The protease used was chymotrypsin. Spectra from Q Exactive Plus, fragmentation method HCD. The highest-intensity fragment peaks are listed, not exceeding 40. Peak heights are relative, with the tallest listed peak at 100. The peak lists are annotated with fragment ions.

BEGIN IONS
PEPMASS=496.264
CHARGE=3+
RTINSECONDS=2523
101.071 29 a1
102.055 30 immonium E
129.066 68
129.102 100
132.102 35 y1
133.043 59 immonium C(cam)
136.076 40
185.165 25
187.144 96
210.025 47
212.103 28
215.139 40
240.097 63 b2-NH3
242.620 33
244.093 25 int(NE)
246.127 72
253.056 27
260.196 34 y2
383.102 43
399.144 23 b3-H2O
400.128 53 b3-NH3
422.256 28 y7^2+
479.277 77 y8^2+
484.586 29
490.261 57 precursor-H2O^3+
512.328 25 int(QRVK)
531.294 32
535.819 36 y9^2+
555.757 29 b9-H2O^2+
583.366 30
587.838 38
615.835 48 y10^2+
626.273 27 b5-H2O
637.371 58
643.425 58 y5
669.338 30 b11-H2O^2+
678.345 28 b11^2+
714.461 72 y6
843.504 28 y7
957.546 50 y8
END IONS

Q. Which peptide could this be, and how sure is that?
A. QQC[Carbamidomethyl]INEAQRVKL 99%

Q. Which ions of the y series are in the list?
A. y1, y2, y5, y6, y7, y8, y9 and y10.

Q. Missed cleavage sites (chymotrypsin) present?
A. Missed sites: 0.

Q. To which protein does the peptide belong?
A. Coatomer subunit epsilon (COPE, O14579), residues 32 to 43.

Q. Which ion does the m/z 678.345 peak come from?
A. The peak at m/z 678.345 is assigned to b11^2+, which represents the first 11 residues (QQCINEAQRVK), charge 2+.